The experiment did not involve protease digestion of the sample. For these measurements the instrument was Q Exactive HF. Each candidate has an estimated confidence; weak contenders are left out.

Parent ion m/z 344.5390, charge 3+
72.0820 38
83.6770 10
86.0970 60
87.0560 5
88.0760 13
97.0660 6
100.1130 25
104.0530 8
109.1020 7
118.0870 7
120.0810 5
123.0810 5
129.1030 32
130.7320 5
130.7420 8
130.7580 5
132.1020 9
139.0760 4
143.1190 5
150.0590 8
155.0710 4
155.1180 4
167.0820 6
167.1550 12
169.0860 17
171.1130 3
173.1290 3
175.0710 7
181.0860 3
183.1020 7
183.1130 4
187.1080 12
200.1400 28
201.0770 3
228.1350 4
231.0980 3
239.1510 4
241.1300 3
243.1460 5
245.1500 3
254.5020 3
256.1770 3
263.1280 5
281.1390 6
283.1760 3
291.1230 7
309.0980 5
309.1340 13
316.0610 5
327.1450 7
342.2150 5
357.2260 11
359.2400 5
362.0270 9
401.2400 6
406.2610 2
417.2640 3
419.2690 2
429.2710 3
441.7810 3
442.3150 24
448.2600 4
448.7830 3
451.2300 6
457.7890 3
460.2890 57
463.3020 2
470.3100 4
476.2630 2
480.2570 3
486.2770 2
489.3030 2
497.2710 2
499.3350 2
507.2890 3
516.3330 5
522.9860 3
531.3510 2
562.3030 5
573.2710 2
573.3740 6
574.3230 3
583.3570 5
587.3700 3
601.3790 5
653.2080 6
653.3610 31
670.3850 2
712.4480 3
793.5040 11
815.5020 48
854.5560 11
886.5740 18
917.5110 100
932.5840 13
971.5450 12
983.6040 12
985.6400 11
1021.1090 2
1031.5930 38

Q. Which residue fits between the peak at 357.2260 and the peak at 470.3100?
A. The residue matching the gap of 113.0840 is leucine or isoleucine (L/I), residue mass 113.0841.

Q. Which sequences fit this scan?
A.
- VRTLNKVAM (very strong)

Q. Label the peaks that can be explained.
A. 72.0820 = immonium V, 86.0970 = immonium L/I, 87.0560 = immonium N, 104.0530 = immonium M, 120.0810 = b2-NH3++, 150.0590 = y1, 239.1510 = b2-NH3, 256.1770 = b2, 357.2260 = b3, 406.2610 = b7++, 441.7810 = b8++, 442.3150 = a4, 448.2600 = y4, 470.3100 = b4, 562.3030 = y5, 712.4480 = b6, 793.5040 = b7-H2O

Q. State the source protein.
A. Coatomer subunit gamma-2 (COPG2, Q9UBF2), residues 308 to 316 (shared; other genes: 1).

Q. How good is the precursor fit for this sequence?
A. Using the theoretical m/z of 344.5392, one obtains an error of -0.5 ppm.

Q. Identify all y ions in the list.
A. y1, y4 and y5.